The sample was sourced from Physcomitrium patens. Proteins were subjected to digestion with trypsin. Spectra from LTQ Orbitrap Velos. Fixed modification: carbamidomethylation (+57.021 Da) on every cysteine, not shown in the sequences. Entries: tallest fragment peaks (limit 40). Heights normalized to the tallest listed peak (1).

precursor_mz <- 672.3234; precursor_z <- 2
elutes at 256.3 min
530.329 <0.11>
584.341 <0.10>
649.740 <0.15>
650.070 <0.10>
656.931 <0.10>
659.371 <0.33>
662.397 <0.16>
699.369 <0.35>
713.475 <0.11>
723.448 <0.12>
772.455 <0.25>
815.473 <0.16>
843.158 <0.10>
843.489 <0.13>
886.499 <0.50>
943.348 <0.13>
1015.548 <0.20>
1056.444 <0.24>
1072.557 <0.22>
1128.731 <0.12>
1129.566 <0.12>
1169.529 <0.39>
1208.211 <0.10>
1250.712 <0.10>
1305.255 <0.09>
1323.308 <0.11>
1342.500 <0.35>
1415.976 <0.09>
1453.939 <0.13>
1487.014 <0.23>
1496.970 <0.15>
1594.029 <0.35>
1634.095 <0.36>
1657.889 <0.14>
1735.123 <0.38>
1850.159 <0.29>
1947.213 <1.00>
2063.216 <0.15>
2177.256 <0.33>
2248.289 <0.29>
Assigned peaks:
m/z 886.50: y(7)
m/z 1169.53: b(11)
m/z 659.37: y(5)
m/z 772.46: y(6)
m/z 1056.44: b(10)
m/z 1072.56: y(9)
m/z 1015.55: y(8)
m/z 530.33: y(4)
ID: [Acetyl]-GDGGENLEELIR, high
Theoretical neutral mass: 1342.6365 Da | Matched intensity: 25% | Bonds covered: 8 of 11 | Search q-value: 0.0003 | Protein: Protein kinase domain-containing protein (LOC112282531, A0A2K1KHU5) | Residues: 2-13 | Protein's organism: Physcomitrium patens | Precursor neutral mass: 1342.632 Da | Order not fixed by the main ion series: G1-G3, E9-L10